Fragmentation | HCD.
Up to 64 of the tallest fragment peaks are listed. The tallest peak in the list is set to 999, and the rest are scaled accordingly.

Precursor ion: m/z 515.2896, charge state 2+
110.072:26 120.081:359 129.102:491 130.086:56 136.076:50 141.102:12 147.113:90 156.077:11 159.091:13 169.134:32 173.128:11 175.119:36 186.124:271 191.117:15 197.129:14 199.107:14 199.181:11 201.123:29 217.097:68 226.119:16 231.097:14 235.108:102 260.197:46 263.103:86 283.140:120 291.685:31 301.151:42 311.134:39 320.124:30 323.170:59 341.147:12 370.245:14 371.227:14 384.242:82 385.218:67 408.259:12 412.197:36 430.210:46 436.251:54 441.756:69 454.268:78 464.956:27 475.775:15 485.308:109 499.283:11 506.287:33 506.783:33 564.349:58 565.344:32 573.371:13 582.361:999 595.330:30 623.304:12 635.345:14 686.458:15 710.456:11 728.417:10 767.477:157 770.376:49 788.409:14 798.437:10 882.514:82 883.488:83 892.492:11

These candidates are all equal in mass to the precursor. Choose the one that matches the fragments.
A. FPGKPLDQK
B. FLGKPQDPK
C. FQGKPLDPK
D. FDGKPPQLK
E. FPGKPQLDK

Candidate D. How many b and y ions does each candidate match? 4 for A, 4 for B, 3 for C, 12 for D and 4 for E.

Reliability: secure, 99%
Annotated peaks: {"147.113": "y1", "260.197": "y2", "485.308": "y4", "582.361": "y5", "291.685": "y5²⁺", "710.456": "y6", "767.477": "y7", "384.242": "y7²⁺", "441.756": "y8²⁺", "263.103": "b2", "320.124": "b3", "770.376": "b7", "129.102": "y1-H2O", "130.086": "y1-NH3", "370.245": "y3-H2O", "371.227": "y3-NH3", "430.210": "b4-H2O", "235.108": "a2", "506.287": "precursor-H2O²⁺", "186.124": "int. GK", "226.119": "int. PQ", "301.151": "int. DGK", "323.170": "int. PPQ", "120.081": "immonium F"}